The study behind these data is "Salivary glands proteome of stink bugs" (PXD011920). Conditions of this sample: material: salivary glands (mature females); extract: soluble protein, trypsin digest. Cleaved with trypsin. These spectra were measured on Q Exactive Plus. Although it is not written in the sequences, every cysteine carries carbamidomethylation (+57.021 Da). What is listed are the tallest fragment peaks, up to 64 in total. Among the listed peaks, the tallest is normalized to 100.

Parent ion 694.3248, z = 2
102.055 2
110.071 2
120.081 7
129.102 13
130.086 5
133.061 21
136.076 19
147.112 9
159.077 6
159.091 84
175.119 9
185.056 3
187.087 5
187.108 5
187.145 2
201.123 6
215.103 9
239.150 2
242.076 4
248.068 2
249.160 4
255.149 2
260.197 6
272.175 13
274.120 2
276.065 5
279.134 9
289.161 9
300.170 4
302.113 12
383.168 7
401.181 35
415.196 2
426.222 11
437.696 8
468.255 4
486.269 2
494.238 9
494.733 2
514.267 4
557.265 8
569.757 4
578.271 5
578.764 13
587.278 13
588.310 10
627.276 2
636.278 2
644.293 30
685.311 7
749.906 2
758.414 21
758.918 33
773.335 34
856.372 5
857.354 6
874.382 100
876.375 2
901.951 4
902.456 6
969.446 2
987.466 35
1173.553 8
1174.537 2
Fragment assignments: {"y1 +R": 175.119, "y2 +N": 289.161, "y3 +H": 426.222, "y4 +M": 557.265, "y5 +S": 644.293, "y6 +E": 773.335, "y7 +T": 874.382, "y7++": 437.696, "y8 +L": 987.466, "y8++": 494.238, "y9 +W": 1173.553, "y9++": 587.278, "b2 +VD": 215.103, "b3 +W": 401.181, "b4 +L": 514.267, "y7-H2O": 856.372, "y7-NH3": 857.354, "y8-H2O": 969.446, "y9-H2O++": 578.271, "y9-NH3++": 578.764, "y10-NH3++": 636.278, "b3-H2O": 383.168, "a2": 187.108, "a4": 486.269, "precursor-H2O++": 685.311, "int. WL-CO": 272.175, "int. DW-CO": 274.120, "int. WL": 300.170, "int. DW": 302.113, "int. DWL": 415.196, "imm E": 102.055, "imm H": 110.071, "imm W": 159.091}
Leading candidate: VDWLTESMHNR
Certainty: high, 99%
Molecular formula: C59H90N18O19S
Calculated mass: 1386.6350 Da
Precursor mass error: +0.0 ppm
Intensity explained: 69%
Cleavages seen: 9 of 10
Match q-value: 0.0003
Neutral mass: 1386.635 Da